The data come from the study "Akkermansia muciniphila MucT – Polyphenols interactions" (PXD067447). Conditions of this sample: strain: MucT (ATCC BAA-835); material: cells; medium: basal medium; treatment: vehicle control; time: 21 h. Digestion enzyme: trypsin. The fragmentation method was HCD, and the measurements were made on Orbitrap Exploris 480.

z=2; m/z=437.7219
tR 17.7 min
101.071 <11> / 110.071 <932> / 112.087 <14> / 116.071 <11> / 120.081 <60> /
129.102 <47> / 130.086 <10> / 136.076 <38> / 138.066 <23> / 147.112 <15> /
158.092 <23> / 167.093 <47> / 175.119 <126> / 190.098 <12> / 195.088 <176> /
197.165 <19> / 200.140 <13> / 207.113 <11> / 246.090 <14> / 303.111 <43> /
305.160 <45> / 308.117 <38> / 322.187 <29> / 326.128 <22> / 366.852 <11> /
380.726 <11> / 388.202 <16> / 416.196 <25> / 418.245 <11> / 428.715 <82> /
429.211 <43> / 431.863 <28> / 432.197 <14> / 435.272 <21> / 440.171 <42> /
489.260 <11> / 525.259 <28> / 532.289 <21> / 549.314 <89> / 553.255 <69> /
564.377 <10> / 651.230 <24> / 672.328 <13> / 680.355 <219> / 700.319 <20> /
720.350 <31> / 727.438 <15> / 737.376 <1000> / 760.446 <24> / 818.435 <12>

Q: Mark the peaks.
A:
175.119 y1 +R
322.187 y2 +F
435.272 y3 +I
549.314 y4 +N
680.355 y5 +M
737.376 y6 +G
195.088 b2 +HG
326.128 b3 +M
440.171 b4 +N
553.255 b5 +I
700.319 b6 +F
158.092 y1-NH3
305.160 y2-NH3
418.245 y3-NH3
532.289 y4-NH3
720.350 y6-NH3
308.117 b3-H2O
167.093 a2
525.259 a5
672.328 a6
428.715 prec-H2O++
429.211 prec-NH3++
246.090 int MN
303.111 int GMN
416.196 int GMNI
110.071 imm. H
112.087 imm. R-NH3
120.081 imm. F

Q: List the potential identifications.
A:
1) HGMNIFR	99%

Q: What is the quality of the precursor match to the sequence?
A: A theoretical m/z of 437.7212 puts the error at +1.5 ppm.

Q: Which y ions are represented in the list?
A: y1, y2, y3, y4, y5 and y6.